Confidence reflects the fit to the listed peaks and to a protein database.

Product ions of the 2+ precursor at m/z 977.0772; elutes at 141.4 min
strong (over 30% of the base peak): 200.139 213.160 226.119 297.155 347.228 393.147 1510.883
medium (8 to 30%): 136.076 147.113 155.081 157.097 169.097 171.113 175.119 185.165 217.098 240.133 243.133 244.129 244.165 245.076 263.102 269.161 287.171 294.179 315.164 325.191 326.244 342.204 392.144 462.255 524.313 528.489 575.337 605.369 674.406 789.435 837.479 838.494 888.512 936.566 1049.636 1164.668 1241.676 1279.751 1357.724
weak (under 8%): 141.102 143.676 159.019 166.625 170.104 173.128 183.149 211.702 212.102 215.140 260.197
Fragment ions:
m/z 1510.88: y14
m/z 297.16: b4-H2O
m/z 200.14: int AK
m/z 226.12: b3-H2O
m/z 213.16: int VL
m/z 347.23: y3
m/z 315.16: b4
m/z 185.17: int VL-CO
m/z 575.34: y5
m/z 147.11: y1
m/z 524.31: b11-H2O++
m/z 244.13: b3
m/z 287.17: a4
m/z 1279.75: b13
m/z 789.44: y7
m/z 462.26: y4
m/z 888.51: y8
m/z 155.08: int PG
m/z 157.10: b2
m/z 674.41: y6
m/z 171.11: int GL
m/z 260.20: y2
Candidate: VGSAKPGLQKVVDVLDSIK (fairly high, 90%)
Theoretical neutral mass: 1952.1306 Da; Error: +4.7 ppm; Bonds covered: 12 of 18; Protein: Carbonic anhydrase 2 (CA2, P00918); Residues: 149-167; Neutral mass: 1952.140 Da

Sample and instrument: Species sampled: Homo sapiens. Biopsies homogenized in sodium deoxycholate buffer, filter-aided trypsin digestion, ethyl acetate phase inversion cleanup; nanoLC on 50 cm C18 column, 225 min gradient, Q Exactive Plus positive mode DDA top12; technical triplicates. Experimental condition: material: colon mucosa biopsy; clinical group: rheumatoid arthritis, gastrointestinal healthy; method: label-free LC-MS/MS, Q Exactive Plus, positive DDA. The proteins underwent trypsin digestion. Fragmentation method: HCD.